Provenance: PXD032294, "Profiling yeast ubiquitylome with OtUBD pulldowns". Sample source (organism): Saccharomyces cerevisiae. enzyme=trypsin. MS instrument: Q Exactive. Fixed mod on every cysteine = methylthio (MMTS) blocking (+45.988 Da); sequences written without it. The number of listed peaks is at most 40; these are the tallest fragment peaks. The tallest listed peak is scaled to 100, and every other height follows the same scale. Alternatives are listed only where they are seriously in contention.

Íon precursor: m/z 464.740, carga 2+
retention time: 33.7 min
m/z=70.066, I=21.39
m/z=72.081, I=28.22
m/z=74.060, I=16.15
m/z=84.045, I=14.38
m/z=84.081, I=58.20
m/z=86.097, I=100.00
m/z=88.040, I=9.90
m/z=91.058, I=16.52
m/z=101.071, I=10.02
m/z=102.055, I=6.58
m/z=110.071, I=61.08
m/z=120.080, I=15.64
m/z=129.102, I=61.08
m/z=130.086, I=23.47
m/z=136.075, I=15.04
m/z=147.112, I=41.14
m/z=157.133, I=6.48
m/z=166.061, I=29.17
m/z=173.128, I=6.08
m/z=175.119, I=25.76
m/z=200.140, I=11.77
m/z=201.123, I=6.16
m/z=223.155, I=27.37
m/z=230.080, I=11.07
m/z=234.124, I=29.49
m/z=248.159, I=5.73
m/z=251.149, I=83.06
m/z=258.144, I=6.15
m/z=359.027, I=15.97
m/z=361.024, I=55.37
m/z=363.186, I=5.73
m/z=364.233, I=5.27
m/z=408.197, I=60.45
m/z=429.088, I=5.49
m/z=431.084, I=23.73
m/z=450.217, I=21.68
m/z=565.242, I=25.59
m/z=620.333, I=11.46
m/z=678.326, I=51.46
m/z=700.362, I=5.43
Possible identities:
1. LHLDSSEK	toss-up
2. LHIDSSEK	long shot
The sequence fits with Ile and with Leu.
Neutral mass: 927.465 Da
Fragment matches (first sequence): 86.097 is imm. L/I, 251.149 is b2+, 110.071 is imm. H, 129.102 is y1-H2O+, 408.197 is y7++, 84.081 is imm. K-NH3, 678.326 is y6+, 147.112 is y1+, 223.155 is a2+, 565.242 is y5+, 130.086 is y1-NH3+, 450.217 is y4+, 84.045 is imm. E-H2O, 88.040 is imm. D, 102.055 is imm. E, 258.144 is y2-H2O+, 363.186 is y3+, 364.233 is b3+